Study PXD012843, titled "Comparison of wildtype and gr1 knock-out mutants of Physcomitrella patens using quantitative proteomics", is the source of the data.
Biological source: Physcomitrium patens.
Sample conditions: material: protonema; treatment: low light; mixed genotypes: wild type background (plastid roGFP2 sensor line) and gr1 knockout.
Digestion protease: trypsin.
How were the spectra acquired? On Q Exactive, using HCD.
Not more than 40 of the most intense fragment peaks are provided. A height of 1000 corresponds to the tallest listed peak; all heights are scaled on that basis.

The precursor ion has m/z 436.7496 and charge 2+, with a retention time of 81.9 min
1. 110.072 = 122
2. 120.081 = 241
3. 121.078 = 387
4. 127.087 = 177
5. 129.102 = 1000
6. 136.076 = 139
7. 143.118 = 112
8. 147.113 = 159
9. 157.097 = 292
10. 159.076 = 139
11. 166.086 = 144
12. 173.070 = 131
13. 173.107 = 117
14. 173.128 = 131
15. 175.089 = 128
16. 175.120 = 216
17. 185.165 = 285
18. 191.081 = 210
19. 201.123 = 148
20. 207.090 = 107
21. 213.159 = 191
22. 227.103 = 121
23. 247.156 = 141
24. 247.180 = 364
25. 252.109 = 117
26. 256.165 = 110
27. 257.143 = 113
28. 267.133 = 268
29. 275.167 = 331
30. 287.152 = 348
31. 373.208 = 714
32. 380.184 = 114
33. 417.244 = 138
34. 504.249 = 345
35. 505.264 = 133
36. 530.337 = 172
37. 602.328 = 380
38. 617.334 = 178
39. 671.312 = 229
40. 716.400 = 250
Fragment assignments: y1 +K 147.113 | y3 +PE 373.208 | y4 +M 504.249 | y5 +I 617.334 | y6 +V 716.400 | b2 +GV 157.097 | b3 +V 256.165 | a2 129.102
Peptide call: GVVIMPEK
Confidence: secure
PTMs: none
Mass error: +1.1 ppm
Share of listed intensity explained: 33%
Bond coverage: 5 of 7
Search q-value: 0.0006
Species: Physcomitrium patens
Measured neutral mass: 871.485 Da
Stretches of unproven order: G1-V2, P6-E7